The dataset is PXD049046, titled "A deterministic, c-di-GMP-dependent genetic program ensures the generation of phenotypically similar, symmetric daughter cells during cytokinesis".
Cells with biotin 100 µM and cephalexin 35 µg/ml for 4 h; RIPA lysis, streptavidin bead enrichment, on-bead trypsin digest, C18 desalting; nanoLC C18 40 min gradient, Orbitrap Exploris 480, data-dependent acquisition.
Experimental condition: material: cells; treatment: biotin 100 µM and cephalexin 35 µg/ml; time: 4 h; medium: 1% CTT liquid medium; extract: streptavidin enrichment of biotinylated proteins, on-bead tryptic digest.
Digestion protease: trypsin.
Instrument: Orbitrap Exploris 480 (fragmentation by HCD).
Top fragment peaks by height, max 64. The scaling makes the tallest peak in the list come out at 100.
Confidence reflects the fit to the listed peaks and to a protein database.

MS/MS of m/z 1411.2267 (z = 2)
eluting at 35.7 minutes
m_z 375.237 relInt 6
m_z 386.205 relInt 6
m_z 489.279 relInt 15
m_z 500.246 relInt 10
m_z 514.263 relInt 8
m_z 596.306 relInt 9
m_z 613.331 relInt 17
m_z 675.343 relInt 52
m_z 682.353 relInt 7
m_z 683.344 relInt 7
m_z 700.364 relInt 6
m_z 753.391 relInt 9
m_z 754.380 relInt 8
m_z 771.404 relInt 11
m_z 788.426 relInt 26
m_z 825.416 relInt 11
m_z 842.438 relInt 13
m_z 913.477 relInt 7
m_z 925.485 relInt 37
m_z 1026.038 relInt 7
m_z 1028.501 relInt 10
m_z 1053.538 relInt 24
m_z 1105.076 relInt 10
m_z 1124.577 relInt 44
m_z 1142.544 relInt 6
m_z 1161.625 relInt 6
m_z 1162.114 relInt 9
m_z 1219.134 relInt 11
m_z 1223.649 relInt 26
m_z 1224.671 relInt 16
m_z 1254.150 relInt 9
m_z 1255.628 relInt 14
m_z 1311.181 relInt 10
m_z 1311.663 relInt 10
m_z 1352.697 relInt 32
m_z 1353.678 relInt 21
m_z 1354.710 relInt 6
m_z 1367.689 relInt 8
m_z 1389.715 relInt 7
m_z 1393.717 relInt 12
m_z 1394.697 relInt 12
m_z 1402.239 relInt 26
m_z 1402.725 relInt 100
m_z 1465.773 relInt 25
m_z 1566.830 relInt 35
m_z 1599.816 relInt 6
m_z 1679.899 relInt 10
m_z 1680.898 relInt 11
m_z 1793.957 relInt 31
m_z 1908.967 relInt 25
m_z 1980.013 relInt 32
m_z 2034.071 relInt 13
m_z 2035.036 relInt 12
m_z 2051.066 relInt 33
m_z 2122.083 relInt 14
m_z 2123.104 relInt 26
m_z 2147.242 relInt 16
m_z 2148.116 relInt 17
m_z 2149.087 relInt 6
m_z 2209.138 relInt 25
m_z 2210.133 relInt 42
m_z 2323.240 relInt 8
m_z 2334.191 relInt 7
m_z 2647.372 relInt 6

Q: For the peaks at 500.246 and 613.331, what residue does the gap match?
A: The step is 113.085; leucine or isoleucine (L/I) has residue mass 113.084 and matches it.

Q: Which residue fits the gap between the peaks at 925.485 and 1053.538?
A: gap=128.053; residue=glutamine (Q); residue mass=128.059

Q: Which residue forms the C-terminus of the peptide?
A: Arginine (R).

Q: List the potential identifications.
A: VTNANLSAAADNLTLEVAQHLGENTVR
Reliability: 0.99

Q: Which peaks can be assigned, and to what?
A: 375.237 is y3 | 489.279 is y4 | 675.343 is y6 | 788.426 is y7 | 925.485 is y8 | 1053.538 is y9 | 1124.577 is y10 | 1223.649 is y11 | 1352.697 is y12 | 1465.773 is y13 | 1566.830 is y14 | 1679.899 is y15 | 1793.957 is y16 | 1908.967 is y17 | 1980.013 is y18 | 2051.066 is y19 | 1026.038 is y19++ | 2122.083 is y20 | 2209.138 is y21 | 1105.076 is y21++ | 1161.625 is y22++ | 1254.150 is y24++ | 1311.181 is y25++ | 386.205 is b4 | 500.246 is b5 | 613.331 is b6 | 700.364 is b7 | 771.404 is b8 | 842.438 is b9 | 913.477 is b10 | 1028.501 is b11 | 1142.544 is b12 | 1255.628 is b13 | 2647.372 is b26 | 596.306 is b6-NH3 | 682.353 is b7-H2O | 683.344 is b7-NH3 | 753.391 is b8-H2O | 754.380 is b8-NH3 | 825.416 is b9-NH3 | 1402.239 is precursor-H2O++ | 1402.725 is precursor-NH3++ | 1680.898 is y15 iso1 | 2123.104 is y20 iso1 | 2210.133 is y21 iso1